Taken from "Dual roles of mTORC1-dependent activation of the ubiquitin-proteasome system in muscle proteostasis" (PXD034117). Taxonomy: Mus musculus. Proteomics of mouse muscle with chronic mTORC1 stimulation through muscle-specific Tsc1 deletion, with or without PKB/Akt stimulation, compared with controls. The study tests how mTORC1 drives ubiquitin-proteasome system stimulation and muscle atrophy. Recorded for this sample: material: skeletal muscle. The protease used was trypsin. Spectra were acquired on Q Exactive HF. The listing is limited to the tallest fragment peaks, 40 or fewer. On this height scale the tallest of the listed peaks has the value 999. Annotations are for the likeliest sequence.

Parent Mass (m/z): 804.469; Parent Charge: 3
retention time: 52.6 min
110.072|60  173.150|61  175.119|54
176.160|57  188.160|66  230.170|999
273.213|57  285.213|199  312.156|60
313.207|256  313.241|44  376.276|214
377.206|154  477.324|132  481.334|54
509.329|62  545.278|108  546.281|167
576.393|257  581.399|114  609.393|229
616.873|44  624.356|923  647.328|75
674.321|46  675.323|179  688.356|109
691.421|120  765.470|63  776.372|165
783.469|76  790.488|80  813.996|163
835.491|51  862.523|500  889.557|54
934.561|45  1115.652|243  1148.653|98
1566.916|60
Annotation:
  230.170 cleaved tag
  312.156 int. PVD
  376.276 y(1)
  377.206 b(1)
  477.324 y(2)
  509.329 b(3)-CH4SO
  576.393 y(3)
  609.393 int. PPGK(tmt)
  624.356 b(4)-CH4SO
  688.356 b(4)
  691.421 y(4)
  765.470 y(10)²⁺
  790.488 y(5)
  813.996 y(11)²⁺
  835.491 int. PPGK(tmt)PE
  862.523 y(12)²⁺
  889.557 y(6)
  1115.652 y(8)
Ranking: {"(tmt)-M(ox)PVDPPGK(tmt)PEVVDVTK(tmt)": "99%"}
Mods: a TMT 6/10/11-plex tag on the N-terminus, oxidation on M1, a TMT 6/10/11-plex tag on K8 and a TMT 6/10/11-plex tag on K16; Formula: C100[13C]12H186N21[15N]3O31S; Share of listed intensity explained: 68%; Bonds covered: 11 of 15; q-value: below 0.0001; Protein match: Titin (Ttn, A2ASS6); Observed mass: 2410.385 Da